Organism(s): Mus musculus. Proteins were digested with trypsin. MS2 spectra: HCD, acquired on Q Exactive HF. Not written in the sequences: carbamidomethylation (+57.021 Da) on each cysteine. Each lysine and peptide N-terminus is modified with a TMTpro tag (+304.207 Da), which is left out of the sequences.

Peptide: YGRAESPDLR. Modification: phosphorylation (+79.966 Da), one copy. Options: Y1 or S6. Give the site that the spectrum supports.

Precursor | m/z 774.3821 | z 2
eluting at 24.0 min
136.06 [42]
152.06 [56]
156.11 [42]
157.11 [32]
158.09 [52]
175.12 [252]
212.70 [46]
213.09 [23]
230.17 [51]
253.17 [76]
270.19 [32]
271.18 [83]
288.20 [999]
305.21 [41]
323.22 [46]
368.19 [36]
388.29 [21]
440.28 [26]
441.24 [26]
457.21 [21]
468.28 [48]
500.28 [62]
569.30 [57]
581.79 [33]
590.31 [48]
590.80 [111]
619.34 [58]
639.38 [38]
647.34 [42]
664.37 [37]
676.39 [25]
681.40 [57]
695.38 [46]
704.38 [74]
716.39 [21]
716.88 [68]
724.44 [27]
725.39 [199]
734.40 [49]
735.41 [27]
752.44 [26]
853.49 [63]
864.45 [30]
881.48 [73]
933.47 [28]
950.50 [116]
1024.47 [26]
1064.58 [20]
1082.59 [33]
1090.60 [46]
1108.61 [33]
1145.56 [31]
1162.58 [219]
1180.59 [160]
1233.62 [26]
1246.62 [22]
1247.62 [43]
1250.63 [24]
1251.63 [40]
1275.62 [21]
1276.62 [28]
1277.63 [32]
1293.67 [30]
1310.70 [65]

S6 fits b1 at 468.28, b3 at 681.40 and b5 at 881.48; the alternative, Y1, fails to. The answer is S6, corresponding to YGRAES[Phospho]PDLR.

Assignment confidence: 99%
Marked peaks: 157.11 (y1-18) | 158.09 (y1-17) | 175.12 (y1) | 213.09 (int(PD)) | 270.19 (y2-18) | 271.18 (y2-17) | 288.20 (y2) | 305.21 (tag ion) | 440.28 (a1) | 441.24 (b5^2) | 468.28 (b1) | 500.28 (y4) | 569.30 (y5-98) | 581.79 (b8-98^2) | 664.37 (b3-17) | 681.40 (b3) | 724.44 (a4) | 725.39 (precursor-98^2) | 735.41 (b4-17) | 752.44 (b4) | 853.49 (a5) | 864.45 (b5-17) | 881.48 (b5) | 950.50 (b6-98) | 1162.58 (b8-98)